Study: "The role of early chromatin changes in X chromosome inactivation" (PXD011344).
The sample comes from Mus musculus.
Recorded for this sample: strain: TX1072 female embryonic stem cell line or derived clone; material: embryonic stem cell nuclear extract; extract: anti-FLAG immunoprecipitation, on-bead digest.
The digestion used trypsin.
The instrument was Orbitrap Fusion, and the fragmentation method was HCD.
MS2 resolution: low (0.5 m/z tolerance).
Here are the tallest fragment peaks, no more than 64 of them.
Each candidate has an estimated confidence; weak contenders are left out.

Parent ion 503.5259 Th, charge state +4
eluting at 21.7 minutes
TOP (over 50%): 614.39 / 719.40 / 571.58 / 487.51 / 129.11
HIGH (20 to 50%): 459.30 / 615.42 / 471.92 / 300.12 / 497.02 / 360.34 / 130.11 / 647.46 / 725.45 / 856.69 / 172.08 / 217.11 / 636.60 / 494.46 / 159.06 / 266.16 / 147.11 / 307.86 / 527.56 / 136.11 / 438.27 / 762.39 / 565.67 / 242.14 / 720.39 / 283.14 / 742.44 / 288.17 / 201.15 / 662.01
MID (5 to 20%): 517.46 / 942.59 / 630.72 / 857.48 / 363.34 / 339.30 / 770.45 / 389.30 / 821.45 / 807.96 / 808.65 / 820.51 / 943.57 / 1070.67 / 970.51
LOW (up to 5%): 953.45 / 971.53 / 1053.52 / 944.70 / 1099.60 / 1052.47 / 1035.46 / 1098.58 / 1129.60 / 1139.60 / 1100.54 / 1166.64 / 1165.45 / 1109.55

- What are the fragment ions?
  147.11 -> y1 +K, 517.46 -> y4 +LKE, 614.39 -> y5 +P, 307.86 -> y5++, 742.44 -> y6 +Q, 942.59 -> y8 +SL, 1070.67 -> y9 +Q, 807.96 -> y14++, 856.69 -> y15++ +P, 571.58 -> y15+++, 172.08 -> b2 +NG, 300.12 -> b3 +Q, 129.11 -> y1-H2O, 725.45 -> y6-NH3, 1053.52 -> y9-NH3, 283.14 -> b3-NH3, 615.42 -> y5 isotope, 943.57 -> y8 isotope

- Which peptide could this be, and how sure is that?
  1) NGQPTKDSLQSLQPLKEK [99%]